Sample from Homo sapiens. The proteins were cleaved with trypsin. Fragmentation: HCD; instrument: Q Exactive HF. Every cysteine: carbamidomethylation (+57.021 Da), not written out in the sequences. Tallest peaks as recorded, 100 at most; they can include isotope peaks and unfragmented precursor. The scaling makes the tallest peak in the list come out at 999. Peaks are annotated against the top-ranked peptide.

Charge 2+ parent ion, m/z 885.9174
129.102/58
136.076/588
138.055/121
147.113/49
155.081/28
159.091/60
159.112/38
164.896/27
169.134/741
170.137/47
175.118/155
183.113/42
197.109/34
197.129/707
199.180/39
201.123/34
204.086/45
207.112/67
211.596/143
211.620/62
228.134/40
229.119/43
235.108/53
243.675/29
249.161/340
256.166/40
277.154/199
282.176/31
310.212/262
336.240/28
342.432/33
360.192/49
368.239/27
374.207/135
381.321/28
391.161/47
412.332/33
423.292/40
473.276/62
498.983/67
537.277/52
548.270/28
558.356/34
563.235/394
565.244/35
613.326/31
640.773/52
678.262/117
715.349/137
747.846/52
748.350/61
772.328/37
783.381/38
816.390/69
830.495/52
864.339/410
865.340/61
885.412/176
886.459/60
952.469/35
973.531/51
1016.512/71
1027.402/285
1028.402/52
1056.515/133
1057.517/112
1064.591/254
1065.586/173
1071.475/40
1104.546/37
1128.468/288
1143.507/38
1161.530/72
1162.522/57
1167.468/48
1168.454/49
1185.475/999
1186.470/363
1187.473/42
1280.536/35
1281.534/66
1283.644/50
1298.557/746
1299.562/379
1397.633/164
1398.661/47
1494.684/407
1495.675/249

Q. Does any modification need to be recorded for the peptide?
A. No, nothing to report.

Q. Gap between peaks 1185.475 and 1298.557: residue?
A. Difference 113.082, in line with leucine or isoleucine (L/I) (residue mass 113.084).

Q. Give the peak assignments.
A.
- 175.118: y1 +R
- 563.235: y4 +NCN
- 678.262: y5 +D
- 864.339: y6 +W
- 1027.402: y7 +Y
- 1185.475: y9 +GT
- 1298.557: y10 +L
- 1397.633: y11 +V
- 1494.684: y12 +P
- 747.846: y12^2+
- 277.154: b2 +IY
- 374.207: b3 +P
- 473.276: b4 +V
- 1167.468: y9-H2O
- 1168.454: y9-NH3
- 1280.536: y10-H2O
- 1281.534: y10-NH3
- 640.773: y10-H2O^2+
- 249.161: a2
- 169.134: int(PV-CO)
- 197.129: int(PV)
- 310.212: int(PVL)
- 360.192: int(YPV)
- 136.076: immonium Y
- 159.091: immonium W
- 170.137: int(PV-CO) 13C
- 748.350: y12^2+ 13C
- 865.340: y6 13C
- 1028.402: y7 13C
- 1186.470: y9 13C
- 1187.473: y9 13C2
- 1299.562: y10 13C
- 1495.675: y12 13C

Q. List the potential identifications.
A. IYPVLGTYWDNCNR (0.99)